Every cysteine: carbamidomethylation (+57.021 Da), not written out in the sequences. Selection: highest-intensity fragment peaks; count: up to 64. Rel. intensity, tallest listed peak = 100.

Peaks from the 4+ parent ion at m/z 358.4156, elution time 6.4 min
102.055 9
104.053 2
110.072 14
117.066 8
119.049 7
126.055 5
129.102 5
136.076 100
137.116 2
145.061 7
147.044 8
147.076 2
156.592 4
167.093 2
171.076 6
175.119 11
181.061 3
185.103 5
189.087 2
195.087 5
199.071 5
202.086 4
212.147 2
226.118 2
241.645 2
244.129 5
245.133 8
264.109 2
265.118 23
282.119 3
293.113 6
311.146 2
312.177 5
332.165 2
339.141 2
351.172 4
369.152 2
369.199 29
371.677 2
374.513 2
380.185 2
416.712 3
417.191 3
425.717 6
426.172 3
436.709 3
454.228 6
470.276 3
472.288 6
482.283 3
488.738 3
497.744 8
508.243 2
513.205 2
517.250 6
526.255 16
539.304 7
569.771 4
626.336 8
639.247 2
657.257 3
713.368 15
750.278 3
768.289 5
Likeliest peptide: YESGSGHSSGLGHR
Confidence: very high
Competing matches: none
PTMs: none
Chemical formula: C58H87N21O22
Bonds covered: 12 of 13
Precursor neutral mass: 1429.633 Da
Peaks accounted for:
  102.055 imm(E)
  110.072 imm(H)
  117.066 int. SG-28
  136.076 imm(Y)
  145.061 int. SG
  156.592 y2(2+)
  167.093 int. GH-28
  175.119 y1
  185.103 y3(2+)
  195.087 int. GH
  241.645 y4(2+)
  264.109 int. SGH-18
  265.118 a2
  282.119 int. SGH
  293.113 b2
  312.177 y2
  332.165 y10(3+)
  339.141 int. GSGH
  351.172 y11(3+)
  369.152 int. SGHS
  369.199 y3
  380.185 y12(3+)
  416.712 y8-18(2+)
  425.717 y8(2+)
  454.228 y9(2+)
  482.283 y4
  488.738 y10-18(2+)
  497.744 y10(2+)
  517.250 y11-18(2+)
  526.255 y11(2+)
  539.304 y5
  569.771 y12(2+)
  626.336 y6
  713.368 y7

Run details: Derived from Homo sapiens. Peptides were fragmented with HCD.